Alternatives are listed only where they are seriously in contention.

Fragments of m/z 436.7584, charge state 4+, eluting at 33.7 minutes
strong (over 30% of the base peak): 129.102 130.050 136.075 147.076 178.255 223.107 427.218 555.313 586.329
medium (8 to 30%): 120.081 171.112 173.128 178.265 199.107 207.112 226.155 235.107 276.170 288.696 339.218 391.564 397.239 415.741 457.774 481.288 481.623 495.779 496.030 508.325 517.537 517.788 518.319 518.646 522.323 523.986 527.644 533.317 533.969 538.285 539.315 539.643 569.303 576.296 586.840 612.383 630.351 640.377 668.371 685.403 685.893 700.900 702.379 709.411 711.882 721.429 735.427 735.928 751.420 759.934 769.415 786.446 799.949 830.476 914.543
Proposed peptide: KPTLDFKKTVSRPVQ 99%
Modifications: none; Elemental formula: C79H134N22O22; Calculated mass: 1743.0043 Da; Explained intensity: 40%; Cleavages seen: 10 of 14; Protein's organism: Homo sapiens
Interpreted peaks:
- y1-NH3+, 130.05
- b5+, 555.31
- y5+, 586.33
- y1+, 147.08
- int PTLD, 427.22
- b5-NH3+, 538.29
- y7+, 786.45
- y5-NH3+, 569.30
- b14+++, 533.32
- y13++, 759.93
- y10+++, 397.24
- imm(F), 120.08
- y7-NH3+, 769.42
- y13-NH3++, 751.42
- b2+, 226.16
- y12++, 709.41
- y10-NH3++, 586.84
- y6+, 685.40
- y4-H2O+, 481.29
- b7+, 830.48
- y8+, 914.54
- b6+, 702.38
- y14+++, 539.32
- y14-NH3++, 799.95
- y6-NH3+, 668.37
- b7++, 415.74
- y8++, 457.77
- y12-NH3++, 700.90

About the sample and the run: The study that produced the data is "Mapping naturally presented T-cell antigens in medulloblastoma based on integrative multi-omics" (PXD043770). The sample material stems from Homo sapiens. No protease step here; the peptides were measured undigested. MS/MS on Orbitrap Fusion Lumos, fragmentation by HCD.